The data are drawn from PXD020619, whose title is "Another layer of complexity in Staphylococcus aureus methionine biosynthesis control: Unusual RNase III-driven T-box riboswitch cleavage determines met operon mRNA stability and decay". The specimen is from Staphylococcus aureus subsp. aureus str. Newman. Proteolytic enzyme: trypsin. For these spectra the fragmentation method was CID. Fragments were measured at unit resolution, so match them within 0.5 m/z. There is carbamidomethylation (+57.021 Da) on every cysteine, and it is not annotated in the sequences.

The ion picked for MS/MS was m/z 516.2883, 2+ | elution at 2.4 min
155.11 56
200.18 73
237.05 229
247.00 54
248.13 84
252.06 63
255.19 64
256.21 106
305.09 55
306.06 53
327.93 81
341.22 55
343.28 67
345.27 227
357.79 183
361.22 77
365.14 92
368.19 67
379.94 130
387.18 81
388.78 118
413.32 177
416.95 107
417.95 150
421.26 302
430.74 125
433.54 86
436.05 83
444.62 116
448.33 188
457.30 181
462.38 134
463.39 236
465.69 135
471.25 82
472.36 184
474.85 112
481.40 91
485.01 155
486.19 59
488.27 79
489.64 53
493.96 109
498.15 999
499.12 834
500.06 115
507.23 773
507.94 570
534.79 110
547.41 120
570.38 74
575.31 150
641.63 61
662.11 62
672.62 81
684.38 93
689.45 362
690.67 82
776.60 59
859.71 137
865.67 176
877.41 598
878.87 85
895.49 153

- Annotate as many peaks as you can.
  y1 (155.11), y2 (256.21), y3 (343.28), y4 (457.30), y5 (570.38), y8 (865.67), y8^2+ (433.54), b4 (462.38), b5 (575.31), b6 (689.45), b7 (776.60), b8 (877.41), b2-17 (237.05), prec-18^2+ (507.23)

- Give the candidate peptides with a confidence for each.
  R(+10.01)SHALNSTK(+8.01)
Posterior probability: 99%

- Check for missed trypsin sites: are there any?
  Zero missed sites.

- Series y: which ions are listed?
  y1, y2, y3, y4, y5 and y8.